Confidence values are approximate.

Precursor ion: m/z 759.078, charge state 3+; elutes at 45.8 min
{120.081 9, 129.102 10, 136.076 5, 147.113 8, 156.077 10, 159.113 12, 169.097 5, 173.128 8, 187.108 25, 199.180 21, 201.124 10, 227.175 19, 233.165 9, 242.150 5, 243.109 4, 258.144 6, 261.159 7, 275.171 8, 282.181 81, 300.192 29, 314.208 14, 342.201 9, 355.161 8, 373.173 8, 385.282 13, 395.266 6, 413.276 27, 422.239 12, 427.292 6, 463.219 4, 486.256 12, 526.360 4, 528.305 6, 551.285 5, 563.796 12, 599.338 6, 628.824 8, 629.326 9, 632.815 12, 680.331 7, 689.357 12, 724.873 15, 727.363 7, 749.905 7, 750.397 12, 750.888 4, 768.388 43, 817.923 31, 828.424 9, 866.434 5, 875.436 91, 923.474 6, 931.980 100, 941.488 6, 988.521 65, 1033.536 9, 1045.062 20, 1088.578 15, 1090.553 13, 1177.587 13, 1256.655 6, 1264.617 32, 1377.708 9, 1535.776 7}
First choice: VSILIDVSAISSGPQKEEFQK
Match confidence: firm
Modified residues: none; Cleavages seen: 18 of 20; Measured neutral mass: 2274.212 Da
Annotated peaks:
ion	m/z
imm F	120.08
y1-H2O	129.10
y1	147.11
a2	159.11
b2-H2O	169.10
internal SI-CO	173.13
b2	187.11
internal IL-CO	199.18
internal SI	201.12
internal IL	227.18
y2-NH3	258.14
y2	275.17
b3-H2O	282.18
b3	300.19
internal SIL	314.21
internal LID	342.20
internal DVSA	373.17
a4	385.28
b4-H2O	395.27
b4	413.28
y3	422.24
internal SILI	427.29
b5	526.36
y4	551.29
y11++	632.82
y5	680.33
y12++	689.36
y13++	724.87
y14++	768.39
y15++	817.92
y16-H2O++	866.43
y16++	875.44
y17-NH3++	923.47
y17++	931.98
y18++	988.52
y8	1033.54
y19++	1045.06
y20++	1088.58
y9	1090.55
y10	1177.59
y11	1264.62
y12	1377.71
y14	1535.78

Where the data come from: Experimental condition: run type: standard. Fragmentation used: HCD. These are synthetic peptides, not a digest.